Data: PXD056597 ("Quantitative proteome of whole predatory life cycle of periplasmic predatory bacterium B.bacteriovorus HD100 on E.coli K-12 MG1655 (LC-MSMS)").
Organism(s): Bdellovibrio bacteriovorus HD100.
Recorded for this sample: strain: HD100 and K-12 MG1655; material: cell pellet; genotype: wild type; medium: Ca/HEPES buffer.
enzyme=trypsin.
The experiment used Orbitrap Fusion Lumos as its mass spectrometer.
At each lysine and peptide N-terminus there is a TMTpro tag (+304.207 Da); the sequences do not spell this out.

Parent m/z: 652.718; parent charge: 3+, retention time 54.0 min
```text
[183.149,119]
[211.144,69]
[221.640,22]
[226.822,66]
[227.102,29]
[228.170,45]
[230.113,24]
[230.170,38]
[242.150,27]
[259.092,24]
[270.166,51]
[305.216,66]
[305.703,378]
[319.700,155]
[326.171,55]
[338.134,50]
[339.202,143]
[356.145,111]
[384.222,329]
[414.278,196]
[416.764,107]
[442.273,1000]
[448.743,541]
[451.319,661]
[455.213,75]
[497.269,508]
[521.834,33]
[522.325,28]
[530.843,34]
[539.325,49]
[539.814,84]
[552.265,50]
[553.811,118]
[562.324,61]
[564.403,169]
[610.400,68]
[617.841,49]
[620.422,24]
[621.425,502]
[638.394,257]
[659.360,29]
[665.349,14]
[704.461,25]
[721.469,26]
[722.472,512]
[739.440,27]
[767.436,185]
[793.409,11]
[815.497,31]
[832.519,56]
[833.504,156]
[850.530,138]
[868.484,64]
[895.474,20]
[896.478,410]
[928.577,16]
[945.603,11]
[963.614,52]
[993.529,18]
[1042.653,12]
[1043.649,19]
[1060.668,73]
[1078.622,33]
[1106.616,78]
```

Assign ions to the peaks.
y1: 451.32
y2: 564.40
y3: 621.43
y4: 722.47
y5: 850.53
y6: 963.61
y7: 1060.67
b1: 442.27
b1²⁺: 221.64
b2: 539.33
b2²⁺: 270.17
b3: 638.39
b3²⁺: 319.70
b4: 767.44
b4²⁺: 384.22
b5: 896.48
b5²⁺: 448.74
b6: 993.53
b6²⁺: 497.27
b7: 1106.62
b7²⁺: 553.81
b8²⁺: 617.84
y4-H2O: 704.46
y5-H2O: 832.52
y5-NH3: 833.50
y5-H2O²⁺: 416.76
y6-H2O: 945.60
y7-H2O: 1042.65
y7-NH3: 1043.65
y7-H2O²⁺: 521.83
y7-NH3²⁺: 522.33
b9-H2O²⁺: 659.36
a1: 414.28
a3: 610.40
a4: 739.44
a5: 868.48
a7: 1078.62
int PL-CO: 183.15
int PL: 211.14
int EP: 227.10
int QT: 230.11
int LQ: 242.15
int EE: 259.09
int PVE: 326.17
int EEP-H2O: 338.13
int PLQ: 339.20
int EEP: 356.15
int PVEE: 455.21
int PVEEP: 552.27
int PVEEPL: 665.35
tag ion: 305.22

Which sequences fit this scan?
HPVEEPLQTGIK
Assignment confidence: confident